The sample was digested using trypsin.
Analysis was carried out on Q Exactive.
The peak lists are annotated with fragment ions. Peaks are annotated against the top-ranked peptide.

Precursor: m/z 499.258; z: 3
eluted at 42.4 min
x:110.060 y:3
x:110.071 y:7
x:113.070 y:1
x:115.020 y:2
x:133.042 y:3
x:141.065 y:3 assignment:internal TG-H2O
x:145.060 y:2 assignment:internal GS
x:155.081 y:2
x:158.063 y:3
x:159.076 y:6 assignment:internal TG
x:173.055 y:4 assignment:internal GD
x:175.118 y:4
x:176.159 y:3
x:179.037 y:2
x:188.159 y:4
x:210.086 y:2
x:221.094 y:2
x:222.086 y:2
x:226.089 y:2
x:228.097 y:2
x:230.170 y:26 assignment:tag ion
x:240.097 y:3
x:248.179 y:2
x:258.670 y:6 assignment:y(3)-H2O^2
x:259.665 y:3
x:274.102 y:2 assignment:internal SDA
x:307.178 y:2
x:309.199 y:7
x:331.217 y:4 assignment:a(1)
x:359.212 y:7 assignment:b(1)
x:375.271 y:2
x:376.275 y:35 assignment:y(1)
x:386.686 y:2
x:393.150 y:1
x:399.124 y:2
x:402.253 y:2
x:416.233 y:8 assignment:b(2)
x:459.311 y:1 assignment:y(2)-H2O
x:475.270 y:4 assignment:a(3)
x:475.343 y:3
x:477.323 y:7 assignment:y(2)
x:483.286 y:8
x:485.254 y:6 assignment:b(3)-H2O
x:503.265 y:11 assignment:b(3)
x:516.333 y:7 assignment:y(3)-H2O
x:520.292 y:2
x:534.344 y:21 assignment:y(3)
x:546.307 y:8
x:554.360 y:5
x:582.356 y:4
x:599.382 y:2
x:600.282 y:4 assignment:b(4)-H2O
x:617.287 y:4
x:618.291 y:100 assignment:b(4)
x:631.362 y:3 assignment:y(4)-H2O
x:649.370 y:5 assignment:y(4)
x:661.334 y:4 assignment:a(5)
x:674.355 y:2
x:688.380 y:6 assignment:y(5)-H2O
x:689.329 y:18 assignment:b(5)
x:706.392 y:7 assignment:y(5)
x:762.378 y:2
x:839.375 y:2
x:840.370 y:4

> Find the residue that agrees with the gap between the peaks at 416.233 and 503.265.
The peaks are 87.032 apart, matching serine (S) with residue mass 87.032.

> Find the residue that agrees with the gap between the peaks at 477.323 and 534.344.
gap=57.021; residue=glycine (G); residue mass=57.021

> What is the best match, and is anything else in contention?
[TMT6plex]-EGSDATGDGTK[TMT6plex]
Reliability: secure, 99%
Close rivals: none close

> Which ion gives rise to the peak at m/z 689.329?
m/z 689.329 = b(5); the first 5 residues (EGSDA), charge 1+.

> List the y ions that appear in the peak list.
y1, y2, y3, y4 and y5.

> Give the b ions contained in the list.
b1, b2, b3, b4 and b5.

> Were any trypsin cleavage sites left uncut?
It has none.